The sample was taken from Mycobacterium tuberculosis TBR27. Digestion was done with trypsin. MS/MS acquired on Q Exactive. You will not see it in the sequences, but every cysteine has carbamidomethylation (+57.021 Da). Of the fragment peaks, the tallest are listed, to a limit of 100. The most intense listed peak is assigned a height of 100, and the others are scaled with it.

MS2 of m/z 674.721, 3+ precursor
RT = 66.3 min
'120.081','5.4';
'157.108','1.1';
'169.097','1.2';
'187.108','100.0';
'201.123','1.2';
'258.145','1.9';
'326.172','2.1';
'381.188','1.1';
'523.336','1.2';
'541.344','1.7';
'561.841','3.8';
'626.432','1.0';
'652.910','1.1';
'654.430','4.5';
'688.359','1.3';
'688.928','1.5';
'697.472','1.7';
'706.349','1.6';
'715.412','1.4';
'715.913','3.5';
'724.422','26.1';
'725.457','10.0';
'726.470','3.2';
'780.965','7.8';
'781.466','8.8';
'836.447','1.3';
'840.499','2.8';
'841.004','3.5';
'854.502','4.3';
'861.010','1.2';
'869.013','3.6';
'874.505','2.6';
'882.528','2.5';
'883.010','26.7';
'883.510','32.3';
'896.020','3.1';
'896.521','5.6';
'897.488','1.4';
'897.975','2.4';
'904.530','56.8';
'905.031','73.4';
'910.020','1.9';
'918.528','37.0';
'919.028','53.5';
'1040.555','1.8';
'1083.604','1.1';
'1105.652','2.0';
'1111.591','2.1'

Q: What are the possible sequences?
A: RAIVTLAPGSRPIDLFGAPA
Confidence in the match: 99%
Lower-ranked matches: none close

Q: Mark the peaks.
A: 120.08 (Imm-F) | 169.10 (y2-H2O) | 187.11 (y2) | 201.12 (internal-VT) | 258.15 (y3) | 326.17 (internal-PID) | 523.34 (b5-H2O) | 541.34 (b5) | 561.84 (b11++) | 626.43 (a6) | 654.43 (b6) | 715.41 (b14-H2O++) | 715.91 (b14-NH3++) | 724.42 (b14++) | 780.97 (b15++) | 781.47 (b15++ isotope) | 854.50 (b16++) | 883.01 (b17++) | 883.51 (b17++ isotope) | 910.02 (b18-NH3++) | 918.53 (b18++) | 919.03 (b18++ isotope) | 1105.65 (b11-NH3)

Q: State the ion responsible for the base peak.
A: m/z 187.108 is due to y2, that is, the last 2 residues (PA), charge 1+.

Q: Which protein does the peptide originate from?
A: Large ribosomal subunit protein uL23 (rplW, P9WHB9), residues 81 to 100.

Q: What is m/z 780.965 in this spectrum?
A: m/z 780.965 is labelled b15++, which refers to the first 15 residues (RAIVTLAPGSRPIDL), charge 2+.